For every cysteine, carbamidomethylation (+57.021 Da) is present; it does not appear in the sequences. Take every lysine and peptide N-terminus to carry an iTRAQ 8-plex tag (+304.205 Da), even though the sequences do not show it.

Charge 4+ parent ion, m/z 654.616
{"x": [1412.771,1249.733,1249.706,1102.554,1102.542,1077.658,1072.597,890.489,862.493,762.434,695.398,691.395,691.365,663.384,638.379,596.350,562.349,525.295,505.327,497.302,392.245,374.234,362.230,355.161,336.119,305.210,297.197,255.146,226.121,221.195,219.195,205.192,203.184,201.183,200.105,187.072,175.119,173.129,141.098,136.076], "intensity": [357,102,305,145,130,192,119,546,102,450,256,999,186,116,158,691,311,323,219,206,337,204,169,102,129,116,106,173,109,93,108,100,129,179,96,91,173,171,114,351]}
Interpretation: SLGEAQLSLYGDVEELKR (prob. 99%)
Mods: only the fixed ones
Chemical formula: C101[13C]14H191N29[15N]2O37
Monoisotopic mass: 2614.4428 Da
Protein match: Cytoskeleton associated protein 4 (CKAP4, A0ABI7ZVG0)
Observed mass: 2614.435 Da
Stretches of unproven order: L7-L9, G11-D12, V13-K17
What each peak is: 175.119 y1, 1077.658 y6, 1249.706 y8, 1412.771 y9, 392.245 b1, 505.327 b2, 562.349 b3, 691.395 b4, 762.434 b5, 890.489 b6, 1072.597 b8-18, 862.493 a6, 187.072 int. GE, 200.105 int. AQ, 336.119 int. YGD, 136.076 Y immonium

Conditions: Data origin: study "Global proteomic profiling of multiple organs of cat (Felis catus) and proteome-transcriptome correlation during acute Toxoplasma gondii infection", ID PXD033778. The origin of the sample is Felis catus. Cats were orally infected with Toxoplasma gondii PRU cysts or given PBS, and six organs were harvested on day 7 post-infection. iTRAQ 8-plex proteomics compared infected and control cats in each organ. Recorded for this sample: time: 7 days post-infection. The proteins underwent trypsin digestion. The experiment used TripleTOF 5600 as its mass spectrometer.